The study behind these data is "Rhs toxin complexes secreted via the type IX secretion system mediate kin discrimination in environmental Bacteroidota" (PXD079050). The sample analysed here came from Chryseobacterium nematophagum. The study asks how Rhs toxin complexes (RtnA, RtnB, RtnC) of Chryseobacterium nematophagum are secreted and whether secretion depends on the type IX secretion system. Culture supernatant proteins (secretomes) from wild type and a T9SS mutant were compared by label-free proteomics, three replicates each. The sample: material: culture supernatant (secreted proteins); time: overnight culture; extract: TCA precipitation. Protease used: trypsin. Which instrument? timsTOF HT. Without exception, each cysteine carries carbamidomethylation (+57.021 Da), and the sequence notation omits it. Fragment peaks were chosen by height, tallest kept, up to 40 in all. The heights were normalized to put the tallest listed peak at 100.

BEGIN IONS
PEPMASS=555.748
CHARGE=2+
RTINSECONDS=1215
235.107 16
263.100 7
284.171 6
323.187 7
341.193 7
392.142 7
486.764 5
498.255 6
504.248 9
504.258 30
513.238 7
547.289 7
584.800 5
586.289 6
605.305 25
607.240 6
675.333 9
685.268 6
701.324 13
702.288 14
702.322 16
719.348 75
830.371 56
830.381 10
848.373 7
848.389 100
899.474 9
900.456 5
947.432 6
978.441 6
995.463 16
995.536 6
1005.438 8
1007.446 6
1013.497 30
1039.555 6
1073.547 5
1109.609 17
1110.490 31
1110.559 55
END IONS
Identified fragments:
284.171,y2 +HK
341.193,y3 +G
504.258,y4 +Y
605.305,y5 +T
719.348,y6 +N
848.389,y7 +E
995.463,y8 +F
263.100,b2 +DF
392.142,b3 +E
607.240,b5 +NT
701.324,y6-H2O
702.322,y6-NH3
830.381,y7-H2O
978.441,y8-NH3
235.107,a2
1110.490,prec
Best match: DFENTYGHK
P(correct): 99%
Could also be: none found
Matched intensity: 55%
Backbone bonds with an ion: 7 of 8
From protein: Serine hydroxymethyltransferase (glyA, A0A3M7TFI4)
Residues the ladder does not order: H8-K9